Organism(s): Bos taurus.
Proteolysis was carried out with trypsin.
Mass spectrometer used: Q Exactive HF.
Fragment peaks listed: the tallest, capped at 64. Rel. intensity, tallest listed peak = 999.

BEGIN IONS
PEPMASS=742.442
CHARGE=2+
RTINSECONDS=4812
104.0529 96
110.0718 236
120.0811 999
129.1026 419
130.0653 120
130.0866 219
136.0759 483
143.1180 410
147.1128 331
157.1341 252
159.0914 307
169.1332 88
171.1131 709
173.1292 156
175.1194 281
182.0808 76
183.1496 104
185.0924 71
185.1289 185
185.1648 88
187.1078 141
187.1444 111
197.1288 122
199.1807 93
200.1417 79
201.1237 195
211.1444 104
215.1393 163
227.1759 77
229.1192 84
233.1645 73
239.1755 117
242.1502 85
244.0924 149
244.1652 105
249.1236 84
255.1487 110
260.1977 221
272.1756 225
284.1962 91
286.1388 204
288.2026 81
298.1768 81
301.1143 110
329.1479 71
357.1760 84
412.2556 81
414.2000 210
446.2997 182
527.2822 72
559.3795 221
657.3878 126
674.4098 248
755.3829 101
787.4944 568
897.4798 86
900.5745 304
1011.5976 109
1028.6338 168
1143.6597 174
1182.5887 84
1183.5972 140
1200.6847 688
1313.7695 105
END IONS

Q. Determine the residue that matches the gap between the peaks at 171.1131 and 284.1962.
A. A residue mass of 113.0841, that of leucine or isoleucine (L/I), matches the observed gap of 113.0831.

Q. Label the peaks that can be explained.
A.
y1-H2O 129.1026
y1-NH3 130.0866
a2 143.1180
y1 147.1128
b2 171.1131
int. AIG 242.1502
y2 260.1977
b3 284.1962
int. IGD 286.1388
int. GDQ 301.1143
int. DQI 357.1760
int. IGDQ 414.2000
y4 446.2997
y5 559.3795
y12++ 657.3878
y6 674.4098
y7 787.4944
y8 900.5745
y9-NH3 1011.5976
y9 1028.6338
y10 1143.6597
y11 1200.6847
y12 1313.7695

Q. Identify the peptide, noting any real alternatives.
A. VAIGDQILDLSVIK
Match probability: 0.99

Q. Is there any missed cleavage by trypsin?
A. Count: 0.

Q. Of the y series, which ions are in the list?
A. y1, y2, y4, y5, y6, y7, y8, y9, y10, y11 and y12.

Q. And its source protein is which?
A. Fumarylacetoacetase (FAH, A5PKH3), residues 34 to 47.